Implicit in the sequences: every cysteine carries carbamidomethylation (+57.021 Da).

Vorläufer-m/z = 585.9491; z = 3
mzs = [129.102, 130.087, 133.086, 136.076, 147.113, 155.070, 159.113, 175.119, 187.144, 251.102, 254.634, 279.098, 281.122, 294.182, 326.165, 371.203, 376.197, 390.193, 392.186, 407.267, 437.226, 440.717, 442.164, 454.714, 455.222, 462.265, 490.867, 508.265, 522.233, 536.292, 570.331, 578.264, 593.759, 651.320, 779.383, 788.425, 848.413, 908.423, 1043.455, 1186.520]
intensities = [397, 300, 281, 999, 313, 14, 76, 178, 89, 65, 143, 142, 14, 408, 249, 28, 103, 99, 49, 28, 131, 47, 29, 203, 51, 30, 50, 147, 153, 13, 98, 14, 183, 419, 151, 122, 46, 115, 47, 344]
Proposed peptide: (+42.01)-THRVDQEYDYLFK
Reliability: 99%
Mods: acetylation on the N-terminus | Elemental formula: C80H114N20O25 | Calculated monoisotopic mass: 1754.8264 Da | Error: -0.5 ppm | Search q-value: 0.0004 | Residues the ladder does not order: T1-H2, Y8-D9
Interpreted peaks: 147.113 (y1) | 294.182 (y2) | 407.267 (y3) | 570.331 (y4) | 848.413 (y6) | 281.122 (b2) | 437.226 (b3) | 536.292 (b4) | 651.320 (b5) | 326.165 (b5 2+) | 779.383 (b6) | 390.193 (b6 2+) | 908.423 (b7) | 454.714 (b7 2+) | 1186.520 (b9) | 593.759 (b9 2+) | 129.102 (y1-H2O) | 130.087 (y1-NH3) | 251.102 (internal YD-CO) | 279.098 (internal YD) | 371.203 (internal RVD) | 442.164 (internal YDY) | 508.265 (internal HRVD) | 136.076 (imm Y)

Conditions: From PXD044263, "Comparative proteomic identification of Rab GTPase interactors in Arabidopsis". Sample origin: Arabidopsis thaliana. Experimental condition: strain: Col-0; material: roots; treatment: naphthyl acetic acid; dose: 5 µM; time: 3 days after treatment (17 days growth); medium: 0.3x Murashige and Skoog, 1% sucrose, liquid; extract: anti-GFP co-immunoprecipitation of crosslinked microsomes. The proteins underwent trypsin digestion. Spectra from Q Exactive.